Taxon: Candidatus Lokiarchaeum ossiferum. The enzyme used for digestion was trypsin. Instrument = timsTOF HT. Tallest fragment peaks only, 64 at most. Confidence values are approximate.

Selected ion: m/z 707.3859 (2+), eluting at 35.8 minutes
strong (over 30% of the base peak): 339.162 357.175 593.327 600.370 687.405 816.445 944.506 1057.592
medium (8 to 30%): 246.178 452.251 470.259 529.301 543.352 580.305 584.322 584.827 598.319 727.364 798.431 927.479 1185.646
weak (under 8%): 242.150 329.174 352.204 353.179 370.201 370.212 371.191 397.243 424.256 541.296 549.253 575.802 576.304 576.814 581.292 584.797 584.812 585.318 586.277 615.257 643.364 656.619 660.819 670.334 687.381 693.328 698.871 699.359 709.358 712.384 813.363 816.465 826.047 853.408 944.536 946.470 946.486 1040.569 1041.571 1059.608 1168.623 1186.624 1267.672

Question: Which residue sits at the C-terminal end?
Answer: Lysine, written K.

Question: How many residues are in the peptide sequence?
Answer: A total of 13 residues.

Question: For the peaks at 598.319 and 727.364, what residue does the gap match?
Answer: Gap 129.045: glutamate (E), residue mass 129.043.

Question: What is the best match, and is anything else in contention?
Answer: EVQLQESGPSLVK 0.99

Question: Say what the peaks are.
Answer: 246.178 y2 +VK; 543.352 y5 +PSL; 600.370 y6 +G; 687.405 y7 +S; 816.445 y8 +E; 944.506 y9 +Q; 1057.592 y10 +L; 529.301 y10++; 1185.646 y11 +Q; 593.327 y11++; 357.175 b3 +EVQ; 470.259 b4 +L; 598.319 b5 +Q; 727.364 b6 +E; 1267.672 b12; 798.431 y8-H2O; 927.479 y9-NH3; 1040.569 y10-NH3; 1168.623 y11-NH3; 584.322 y11-H2O++; 584.812 y11-NH3++; 339.162 b3-H2O; 452.251 b4-H2O; 580.305 b5-H2O; 581.292 b5-NH3; 709.358 b6-H2O; 853.408 b8-H2O; 698.871 prec-NH3++; 242.150 int(QL); 371.191 int(LQE); 397.243 int(PSLV); 584.827 y11-H2O++ 13C; 1041.571 y10-NH3 13C

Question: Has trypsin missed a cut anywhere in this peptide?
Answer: No, none.

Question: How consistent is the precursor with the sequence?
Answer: Error in ppm: +4.3 (calculated m/z 707.3828).